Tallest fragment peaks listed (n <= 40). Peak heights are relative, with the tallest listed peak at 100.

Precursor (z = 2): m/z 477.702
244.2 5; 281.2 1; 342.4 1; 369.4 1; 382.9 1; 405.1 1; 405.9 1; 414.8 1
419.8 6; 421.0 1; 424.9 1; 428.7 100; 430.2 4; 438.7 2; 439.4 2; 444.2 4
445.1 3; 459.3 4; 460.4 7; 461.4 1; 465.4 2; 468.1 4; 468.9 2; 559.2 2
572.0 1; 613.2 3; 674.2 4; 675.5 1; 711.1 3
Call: S[Phospho]LDEWPK
Est. probability: 98%
PTMs: phosphorylation on S1; Bond coverage: 4 of 6; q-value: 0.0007; Precursor neutral mass: 953.389 Da
Interpreted peaks: 244.2 [y2]; 428.7 [precursor-98^2]; 430.2 [y3]; 559.2 [y4]; 613.2 [b5-98]; 674.2 [y5]; 711.1 [b5]

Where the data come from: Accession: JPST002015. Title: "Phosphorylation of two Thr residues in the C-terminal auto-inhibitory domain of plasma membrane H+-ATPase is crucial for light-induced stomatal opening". This sample is of Arabidopsis thaliana origin. Experimental condition: material: guard cell protoplasts; extract: phosphopeptides (HAMMOC enrichment). Protein cleavage by trypsin. The mass spectrometer used for acquisition was LTQ Orbitrap. Fragment m/z values are accurate only to about 0.5.